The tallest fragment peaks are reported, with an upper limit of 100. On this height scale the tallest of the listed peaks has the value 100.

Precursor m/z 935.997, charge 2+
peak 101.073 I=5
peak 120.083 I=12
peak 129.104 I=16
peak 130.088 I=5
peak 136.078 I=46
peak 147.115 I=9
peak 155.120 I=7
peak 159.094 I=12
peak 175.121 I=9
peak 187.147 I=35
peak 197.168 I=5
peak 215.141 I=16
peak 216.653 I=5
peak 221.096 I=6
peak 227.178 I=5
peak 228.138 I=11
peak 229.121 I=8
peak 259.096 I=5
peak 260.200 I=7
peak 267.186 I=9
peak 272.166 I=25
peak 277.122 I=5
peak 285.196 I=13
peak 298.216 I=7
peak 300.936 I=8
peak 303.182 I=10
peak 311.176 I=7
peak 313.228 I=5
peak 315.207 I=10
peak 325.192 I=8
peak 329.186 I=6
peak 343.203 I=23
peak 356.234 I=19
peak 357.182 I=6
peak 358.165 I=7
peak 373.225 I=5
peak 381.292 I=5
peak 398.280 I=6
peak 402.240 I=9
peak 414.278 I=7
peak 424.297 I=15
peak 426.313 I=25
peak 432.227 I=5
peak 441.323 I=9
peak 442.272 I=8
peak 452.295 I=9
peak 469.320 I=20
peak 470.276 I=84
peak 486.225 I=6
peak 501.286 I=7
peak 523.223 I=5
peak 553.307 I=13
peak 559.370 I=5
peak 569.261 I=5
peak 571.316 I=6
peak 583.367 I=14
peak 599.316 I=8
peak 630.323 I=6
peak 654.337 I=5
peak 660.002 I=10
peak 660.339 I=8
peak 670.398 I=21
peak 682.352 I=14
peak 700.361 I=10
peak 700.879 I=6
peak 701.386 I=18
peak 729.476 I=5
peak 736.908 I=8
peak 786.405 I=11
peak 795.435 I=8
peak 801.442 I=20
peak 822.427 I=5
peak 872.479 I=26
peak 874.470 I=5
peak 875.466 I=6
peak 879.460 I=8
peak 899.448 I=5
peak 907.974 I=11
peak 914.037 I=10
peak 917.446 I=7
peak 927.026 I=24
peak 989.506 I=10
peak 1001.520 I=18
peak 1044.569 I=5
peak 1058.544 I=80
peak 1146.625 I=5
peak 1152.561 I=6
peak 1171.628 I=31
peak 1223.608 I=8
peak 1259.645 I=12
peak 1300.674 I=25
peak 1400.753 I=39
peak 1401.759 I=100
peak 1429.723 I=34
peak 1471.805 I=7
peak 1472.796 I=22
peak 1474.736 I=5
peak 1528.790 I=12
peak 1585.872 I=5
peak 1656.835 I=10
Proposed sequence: TIGAVEELGEAMSIPTPR (confidence 0.99)
Chemical formula: C80H135N21O28S
Monoisotopic mass: 1869.9506 Da
Share of listed intensity explained: 45%
Backbone bonds with an ion: 15 of 17
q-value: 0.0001
Observed mass: 1869.979 Da
Peak identities:
175.121,y1
373.225,y3
470.276,y4
583.367,y5
670.398,y6
801.442,y7
872.479,y8
1001.520,y9
1058.544,y10
1171.628,y11
1300.674,y12
1429.723,y13
1528.790,y14
1656.835,y16
215.141,b2
272.166,b3
343.203,b4
442.272,b5
571.316,b6
700.361,b7
325.192,b4-H2O
553.307,b6-H2O
682.352,b7-H2O
795.435,b8-H2O
187.147,a2
315.207,a4
414.278,a5
228.138,internal GAV
229.121,internal VE
259.096,internal EE
357.182,internal GAVE
358.165,internal VEE

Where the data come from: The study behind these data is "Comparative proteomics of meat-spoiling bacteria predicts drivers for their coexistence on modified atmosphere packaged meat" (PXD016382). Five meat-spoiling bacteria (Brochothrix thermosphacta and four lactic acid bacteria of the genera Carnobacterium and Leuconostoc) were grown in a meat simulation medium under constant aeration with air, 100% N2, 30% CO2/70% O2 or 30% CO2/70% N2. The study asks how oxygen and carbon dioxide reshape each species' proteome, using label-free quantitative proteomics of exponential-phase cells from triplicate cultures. Conditions of this sample: material: bacterial cells; medium: meat simulation medium; time: exponential growth phase. The protease here was trypsin. Mass spectrometer Q Exactive HF-X, fragmentation HCD.